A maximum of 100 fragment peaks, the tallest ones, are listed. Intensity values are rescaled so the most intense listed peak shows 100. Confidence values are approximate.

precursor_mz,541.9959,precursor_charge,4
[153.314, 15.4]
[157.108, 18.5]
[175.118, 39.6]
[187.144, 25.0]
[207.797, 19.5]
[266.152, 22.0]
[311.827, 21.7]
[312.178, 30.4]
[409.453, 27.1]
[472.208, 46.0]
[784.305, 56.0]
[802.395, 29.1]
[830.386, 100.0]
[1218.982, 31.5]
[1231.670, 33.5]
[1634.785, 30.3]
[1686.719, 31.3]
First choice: RFFESYHEVPDGTQC[+57.0215]HR, strong, 90%
PTMs: carbamidomethylation on C15 | Molecular formula: C94H133N29O29S | Calculated mass: 2163.9545 Da | Mass error: +0.0 ppm | Intensity explained: 41% | Backbone bonds with an ion: 4 of 16 | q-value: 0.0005 | Taxon: Mus musculus | Measured neutral mass: 2163.954 Da
Fragment ions:
830.386,b6
472.208,y3
175.118,y1
312.178,y2
157.108,y1-H2O

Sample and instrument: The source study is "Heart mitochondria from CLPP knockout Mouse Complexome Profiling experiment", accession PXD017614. The specimen is from Mus musculus. Sample conditions: material: heart mitochondria; extract: digitonin, BN-PAGE gel slices. Peptides were generated by digestion with trypsin. MS instrument: Q Exactive. Fragment peaks have been charge-reduced to 1+ wherever their charge could be determined.